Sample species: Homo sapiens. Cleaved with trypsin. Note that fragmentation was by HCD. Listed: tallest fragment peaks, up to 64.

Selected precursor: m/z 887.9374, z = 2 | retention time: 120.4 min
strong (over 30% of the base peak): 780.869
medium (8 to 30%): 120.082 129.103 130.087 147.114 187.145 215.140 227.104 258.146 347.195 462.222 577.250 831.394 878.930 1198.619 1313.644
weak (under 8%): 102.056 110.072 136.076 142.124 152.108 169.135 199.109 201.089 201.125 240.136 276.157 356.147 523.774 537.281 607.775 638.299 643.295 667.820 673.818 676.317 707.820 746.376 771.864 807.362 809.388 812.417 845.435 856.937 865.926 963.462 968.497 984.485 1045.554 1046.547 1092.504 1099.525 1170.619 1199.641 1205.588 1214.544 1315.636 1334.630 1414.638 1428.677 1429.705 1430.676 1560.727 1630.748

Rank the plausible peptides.
LTPEEIERMVN(deam)DAEK, probability 99%

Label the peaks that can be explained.
102.056: imm(E), 129.103: y1-H2O, 130.087: y1-NH3, 147.114: y1, 187.145: a2, 199.109: internal TP, 201.089: internal AE, 215.140: b2, 227.104: internal PE, 258.146: y2-H2O, 276.157: y2, 347.195: y3, 356.147: internal PEE, 462.222: y4, 577.250: y5, 667.820: y11 2+, 676.317: y6, 771.864: y13-H2O 2+, 780.869: y13 2+, 807.362: y7, 831.394: y14 2+, 878.930: prec-H2O 2+, 963.462: y8, 1092.504: y9, 1170.619: a10, 1198.619: b10, 1205.588: y10, 1313.644: b11, 1334.630: y11, 1428.677: b12, 1560.727: y13

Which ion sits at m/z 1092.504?
It is y9 at m/z 1092.504: the last 9 residues (ERMVNDAEK), charge 1+.

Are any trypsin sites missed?
Yes; the enzyme missed 1, after R8.